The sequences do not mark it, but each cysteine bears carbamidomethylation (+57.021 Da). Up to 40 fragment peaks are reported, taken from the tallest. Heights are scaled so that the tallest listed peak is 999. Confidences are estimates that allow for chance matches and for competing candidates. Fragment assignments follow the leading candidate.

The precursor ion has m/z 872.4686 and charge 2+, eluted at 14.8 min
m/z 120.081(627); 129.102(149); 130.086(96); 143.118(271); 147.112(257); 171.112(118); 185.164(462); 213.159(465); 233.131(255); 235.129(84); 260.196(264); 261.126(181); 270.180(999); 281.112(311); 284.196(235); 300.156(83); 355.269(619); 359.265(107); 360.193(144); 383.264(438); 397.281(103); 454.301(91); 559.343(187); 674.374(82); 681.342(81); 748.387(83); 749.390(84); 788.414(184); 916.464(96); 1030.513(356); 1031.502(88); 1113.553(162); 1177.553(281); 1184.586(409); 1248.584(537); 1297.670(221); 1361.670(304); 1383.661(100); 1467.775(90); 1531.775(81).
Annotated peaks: y1 at 147.11 | y2 at 260.20 | y3 at 359.27 | y5 at 559.34 | y6 at 674.37 | y7 at 788.41 | y8 at 916.46 | y9 at 1030.51 | y10 at 1177.55 | y11 at 1248.58 | y12 at 1361.67 | y12^2 at 681.34 | y14 at 1531.78 | b2 at 213.16 | b3 at 270.18 | b4 at 383.26 | y1-H2O at 129.10 | y1-NH3 at 130.09 | y10-CH4SO at 1113.55 | y11-CH4SO at 1184.59 | y12-CH4SO at 1297.67 | y14-CH4SO at 1467.78 | a2 at 185.16 | a4 at 355.27 | int(GI-CO) at 143.12 | int(GI) at 171.11 | int(GII) at 284.20 | int(AEV) at 300.16
Candidate peptides: {"LVGIIAM[+15.9949]NQNDAEVLK": "99%"}
Chemical formula: C75H130N20O25S
Theoretical neutral mass: 1742.9237 Da
Mass error: -0.6 ppm
Intensity explained: 78%
Cleavages seen: 13 of 15
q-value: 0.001
From protein: 3-ketodihydrosphingosine reductase (ksrA-1, Q556J2)
Neutral mass: 1742.923 Da
Order taken from the database: L1-V2, A12-E13

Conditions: The study covers Dictyostelium discoideum and Salmonella enterica subsp. enterica serovar Typhimurium str. 14028S. Conditions of this sample: fraction: gel slice 7. Protein digestion was performed with trypsin. Which instrument and fragmentation? Q Exactive and HCD.